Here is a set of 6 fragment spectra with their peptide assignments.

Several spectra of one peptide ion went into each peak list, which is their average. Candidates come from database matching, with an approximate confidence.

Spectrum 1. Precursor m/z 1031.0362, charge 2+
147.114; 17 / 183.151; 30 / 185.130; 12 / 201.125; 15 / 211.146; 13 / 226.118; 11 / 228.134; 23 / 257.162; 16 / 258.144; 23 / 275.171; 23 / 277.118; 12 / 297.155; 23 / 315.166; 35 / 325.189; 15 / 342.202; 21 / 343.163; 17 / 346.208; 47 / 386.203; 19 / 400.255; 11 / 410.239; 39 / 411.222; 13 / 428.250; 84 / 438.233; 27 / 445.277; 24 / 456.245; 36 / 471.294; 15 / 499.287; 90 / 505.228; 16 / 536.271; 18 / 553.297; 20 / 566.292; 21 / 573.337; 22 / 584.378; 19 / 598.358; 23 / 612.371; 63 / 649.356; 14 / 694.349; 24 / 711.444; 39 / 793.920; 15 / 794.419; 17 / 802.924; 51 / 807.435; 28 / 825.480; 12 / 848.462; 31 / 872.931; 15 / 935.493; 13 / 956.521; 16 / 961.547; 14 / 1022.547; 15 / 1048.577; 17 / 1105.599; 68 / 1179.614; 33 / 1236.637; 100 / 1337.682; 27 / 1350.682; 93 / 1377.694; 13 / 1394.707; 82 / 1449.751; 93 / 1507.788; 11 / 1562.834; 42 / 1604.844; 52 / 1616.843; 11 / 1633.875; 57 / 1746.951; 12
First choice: LDLN(deam)PIGTGPFQLQQYQK
Confidence: 99%
Modifications: deamidation on N4
Elemental formula: C94H145N23O29
Calculated monoisotopic mass: 2060.0579 Da
Bonds covered: 14 of 17
Fragment ions: y10 = 1236.64, b13-NH3 = 1350.68, y12 = 1394.71, y14 = 1604.84, y14 2+ = 802.92, y9 = 1179.61, y6 = 807.44, y3 = 438.23, y11 = 1337.68, y5 = 694.35, y2 = 275.17, y2-NH3 = 258.14, b3 = 342.20, y4 = 566.29, b5-H2O = 536.27, y14-H2O 2+ 13C = 794.42, y1 = 147.11, y2-H2O = 257.16, a2 = 201.13, y14-H2O 2+ = 793.92, b6-H2O = 649.36, y7 = 935.49, y13 = 1507.79

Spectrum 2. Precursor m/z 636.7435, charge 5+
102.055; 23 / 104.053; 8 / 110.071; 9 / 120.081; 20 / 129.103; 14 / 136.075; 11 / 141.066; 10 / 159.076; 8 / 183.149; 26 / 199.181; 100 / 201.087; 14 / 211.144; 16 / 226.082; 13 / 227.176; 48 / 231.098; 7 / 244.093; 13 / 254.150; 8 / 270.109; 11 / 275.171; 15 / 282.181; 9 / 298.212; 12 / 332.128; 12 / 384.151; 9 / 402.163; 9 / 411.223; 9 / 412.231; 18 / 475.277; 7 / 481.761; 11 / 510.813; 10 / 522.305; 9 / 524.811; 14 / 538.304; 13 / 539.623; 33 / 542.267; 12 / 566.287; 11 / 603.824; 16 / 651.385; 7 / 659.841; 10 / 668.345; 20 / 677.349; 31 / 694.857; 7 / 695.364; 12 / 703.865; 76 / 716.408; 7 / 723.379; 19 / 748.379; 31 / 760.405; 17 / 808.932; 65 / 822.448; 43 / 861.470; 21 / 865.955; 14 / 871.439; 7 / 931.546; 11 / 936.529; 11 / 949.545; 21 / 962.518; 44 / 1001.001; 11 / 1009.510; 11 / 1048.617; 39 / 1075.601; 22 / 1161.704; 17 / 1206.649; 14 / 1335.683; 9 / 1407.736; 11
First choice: LLAITHVSNVLGTEN(deam)PLAEMITLAHQHGAK
Confidence: 99%
Modifications: deamidation on N15
Elemental formula: C140H231N39O43S
Calculated monoisotopic mass: 3178.6809 Da
Bonds covered: 17 of 29
Fragment ions: a2 = 199.18, y13 2+ = 703.87, y15 2+ = 808.93, b2 = 227.18, y9 = 962.52, b10 = 1048.62, y15 3+ = 539.62, y7 = 748.38, y6 = 677.35, internal-PL-CO = 183.15, imm E = 102.06, y10 = 1075.60, b9 = 949.55, y8 = 861.47, y12 2+ = 668.35, y4 = 412.23, y14 2+ = 760.41, b11 = 1161.70, internal-PL = 211.14, y11 2+ = 603.82, y3 = 275.17, y11 = 1206.65, y1-H2O = 129.10, b10 2+ = 524.81, internal-AE = 201.09, y10 2+ = 538.30, internal-AEM = 332.13, b3 = 298.21, internal-PLAEM = 542.27, y9 2+ = 481.76, y19-H2O 2+ = 1001.00, internal-GT-H2O = 141.07, internal-PLAE = 411.22, y12 = 1335.68, internal-PLA = 282.18, imm H = 110.07, imm M = 104.05, internal-GT = 159.08, b13-H2O 2+ = 651.39, internal-TE = 231.10, b9 2+ = 475.28, y13-H2O 2+ = 694.86

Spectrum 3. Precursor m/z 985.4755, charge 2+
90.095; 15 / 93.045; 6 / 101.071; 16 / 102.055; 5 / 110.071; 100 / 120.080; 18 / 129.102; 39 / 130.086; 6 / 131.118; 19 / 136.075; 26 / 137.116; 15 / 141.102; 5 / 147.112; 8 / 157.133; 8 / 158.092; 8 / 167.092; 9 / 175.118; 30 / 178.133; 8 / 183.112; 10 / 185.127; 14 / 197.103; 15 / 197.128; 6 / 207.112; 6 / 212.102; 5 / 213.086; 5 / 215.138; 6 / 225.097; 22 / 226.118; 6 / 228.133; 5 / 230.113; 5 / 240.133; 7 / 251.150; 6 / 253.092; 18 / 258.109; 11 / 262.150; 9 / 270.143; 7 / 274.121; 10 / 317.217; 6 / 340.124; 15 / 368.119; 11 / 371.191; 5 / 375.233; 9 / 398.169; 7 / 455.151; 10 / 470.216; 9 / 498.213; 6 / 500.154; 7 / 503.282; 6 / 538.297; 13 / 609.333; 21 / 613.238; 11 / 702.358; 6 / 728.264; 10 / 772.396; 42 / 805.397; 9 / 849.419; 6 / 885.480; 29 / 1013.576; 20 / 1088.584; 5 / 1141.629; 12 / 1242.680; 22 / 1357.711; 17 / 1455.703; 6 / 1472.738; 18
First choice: LC(cam)SHDDTQKIYAYLSR
Confidence: 99%
Modifications: carbamidomethylation on C2
Elemental formula: C85H132N24O28S
Calculated monoisotopic mass: 1968.9364 Da
Bonds covered: 14 of 15
Fragment ions: imm H = 110.07, y6 = 772.40, y1 = 175.12, y7 = 885.48, imm Y = 136.08, y10 = 1242.68, internal-SH = 225.10, y5 = 609.33, y8 = 1013.58, y12 = 1472.74, internal-HD = 253.09, y11 = 1357.71, imm Q = 101.07, internal-SHD = 340.12, internal-SH-CO = 197.10, y4 = 538.30, y9 = 1141.63, internal-HDD = 368.12, b5 = 613.24, internal-SHDD = 455.15, b6 = 728.26, b2 = 274.12, a4 = 470.22, y13 2+ = 805.40, y3 = 375.23, y2 = 262.15, y1-NH3 = 158.09, internal-C(cam)SHD = 500.15, internal-YAY = 398.17, y12-NH3 = 1455.70, b4 = 498.21, internal-TQ-H2O = 212.10, internal-TQ = 230.11

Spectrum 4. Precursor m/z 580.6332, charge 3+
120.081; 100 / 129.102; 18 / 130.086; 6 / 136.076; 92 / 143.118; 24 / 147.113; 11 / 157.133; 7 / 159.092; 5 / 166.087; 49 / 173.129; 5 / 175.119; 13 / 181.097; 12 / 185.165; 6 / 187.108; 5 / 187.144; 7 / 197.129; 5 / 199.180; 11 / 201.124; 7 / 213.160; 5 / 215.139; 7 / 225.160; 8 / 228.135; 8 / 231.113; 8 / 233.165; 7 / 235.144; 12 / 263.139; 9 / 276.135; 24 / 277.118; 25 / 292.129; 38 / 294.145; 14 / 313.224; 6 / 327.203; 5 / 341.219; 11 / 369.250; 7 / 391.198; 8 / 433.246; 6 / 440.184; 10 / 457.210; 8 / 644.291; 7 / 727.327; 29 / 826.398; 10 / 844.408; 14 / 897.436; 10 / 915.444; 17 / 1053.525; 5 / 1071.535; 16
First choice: LGVGSDDTVAVGIVYQF
Confidence: 99%
Modifications: none
Elemental formula: C79H122N18O26
Calculated monoisotopic mass: 1738.8778 Da
Bonds covered: 8 of 16
Fragment ions: imm F = 120.08, imm Y = 136.08, y1 = 166.09, internal-YQ = 292.13, b8-H2O = 727.33, y2-NH3 = 277.12, a2 = 143.12, y2-H2O = 276.14, b10 = 915.44, b12 = 1071.54, y2 = 294.15, b9 = 844.41, internal-VY-CO = 235.14, internal-AVGI = 341.22, b9-H2O = 826.40, y3-NH3 = 440.18, b10-H2O = 897.44, internal-VY = 263.14, y3 = 457.21, internal-AVG = 228.14, internal-VYQ = 391.20, internal-TV = 201.12, internal-VGIV = 369.25, b7 = 644.29, internal-GIVY = 433.25, internal-IV-CO = 185.17, internal-IV = 213.16, b12-H2O = 1053.53, b4 = 327.20, internal-TV-CO = 173.13

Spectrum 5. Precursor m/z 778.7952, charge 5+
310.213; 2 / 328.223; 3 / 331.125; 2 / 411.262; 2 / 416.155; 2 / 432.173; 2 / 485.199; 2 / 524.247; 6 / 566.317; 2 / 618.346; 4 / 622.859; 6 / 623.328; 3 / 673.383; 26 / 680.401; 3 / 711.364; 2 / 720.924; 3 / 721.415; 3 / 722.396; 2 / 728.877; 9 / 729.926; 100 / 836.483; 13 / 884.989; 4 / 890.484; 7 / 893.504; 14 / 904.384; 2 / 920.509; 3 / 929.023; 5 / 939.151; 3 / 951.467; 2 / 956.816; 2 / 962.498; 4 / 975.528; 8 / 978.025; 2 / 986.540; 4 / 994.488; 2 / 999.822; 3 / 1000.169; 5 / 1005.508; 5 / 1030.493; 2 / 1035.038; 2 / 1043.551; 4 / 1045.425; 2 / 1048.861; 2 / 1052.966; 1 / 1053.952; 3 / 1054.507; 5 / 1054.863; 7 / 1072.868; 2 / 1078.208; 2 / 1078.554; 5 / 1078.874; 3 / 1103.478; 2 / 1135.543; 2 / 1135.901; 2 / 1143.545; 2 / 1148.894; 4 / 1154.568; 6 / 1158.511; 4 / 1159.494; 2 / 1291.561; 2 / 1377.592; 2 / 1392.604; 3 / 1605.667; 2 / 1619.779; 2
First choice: LITTGGDAFEAEREQWNDANNVLTLRPGVVVGYER
Confidence: 99%
Modifications: none
Elemental formula: C170H265N49O56
Calculated monoisotopic mass: 3888.9395 Da
Bonds covered: 15 of 34
Fragment ions: y13 2+ = 729.93, y12 2+ = 673.38, y16 2+ = 893.50, y15 2+ = 836.48, y9 = 975.53, y31 3+ = 1154.57, y11 2+ = 622.86, y4 = 524.25, y28 3+ 13C = 1078.55, y17 2+ = 929.02, y18 2+ = 986.54, y16-NH3 2+ = 884.99, y25 3+ = 962.50, b21-NH3 2+ = 1158.51, y19 2+ = 1043.55, b3 = 328.22, y28 3+ 13C2 = 1078.87, y13-NH3 2+ = 721.42, y13-H2O 2+ = 720.92, y17-NH3 2+ = 920.51, b8-H2O = 711.36, b4-H2O = 411.26, y28 3+ = 1078.21, y18-NH3 2+ = 978.03, y10 2+ = 566.32, internal-WND = 416.16, b3-H2O = 310.21, y19-NH3 2+ = 1035.04, internal-TGGD = 331.13

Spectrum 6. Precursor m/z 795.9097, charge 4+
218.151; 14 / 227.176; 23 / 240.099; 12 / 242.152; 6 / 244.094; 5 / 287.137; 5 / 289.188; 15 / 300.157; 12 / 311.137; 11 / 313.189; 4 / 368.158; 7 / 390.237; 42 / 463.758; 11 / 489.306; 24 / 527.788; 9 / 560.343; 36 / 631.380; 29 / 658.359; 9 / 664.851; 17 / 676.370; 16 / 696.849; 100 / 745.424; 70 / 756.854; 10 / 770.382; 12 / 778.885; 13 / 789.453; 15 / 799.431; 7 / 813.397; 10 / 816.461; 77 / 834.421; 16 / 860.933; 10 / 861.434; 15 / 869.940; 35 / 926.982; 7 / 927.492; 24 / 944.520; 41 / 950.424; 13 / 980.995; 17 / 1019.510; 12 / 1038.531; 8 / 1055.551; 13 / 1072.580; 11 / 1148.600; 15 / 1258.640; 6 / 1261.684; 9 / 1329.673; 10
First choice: LLGTQYISKQEYDQALADAQQANAAVTAAK
Confidence: 99%
Modifications: none
Elemental formula: C138H222N38O48
Calculated monoisotopic mass: 3179.6099 Da
Bonds covered: 19 of 29
Fragment ions: y9 = 816.46, y8 = 745.42, y4 = 390.24, y10 = 944.52, y6 = 560.34, b15 2+ = 869.94, y7 = 631.38, y10-NH3 = 927.49, y5 = 489.31, b2 = 227.18, b6 = 676.37, b14 2+ = 834.42, y3 = 289.19, b15-NH3 2+ = 861.43, b7 = 789.45, y2 = 218.15, y11-NH3 = 1055.55, internal-LAD = 300.16, b18 2+ = 1019.51, y11 = 1072.58, y10-H2O 2+ = 463.76, b15-H2O 2+ = 860.93, y14 = 1329.67, b6-H2O = 658.36, b11 = 1261.68, y11-H2O 2+ = 527.79, y9-NH3 = 799.43, y13 = 1258.64, internal-AAV = 242.15, internal-DQ = 244.09, internal-GTQ = 287.14, internal-QAL = 313.19

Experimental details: The sample is from Escherichia coli. The method of fragmentation was HCD.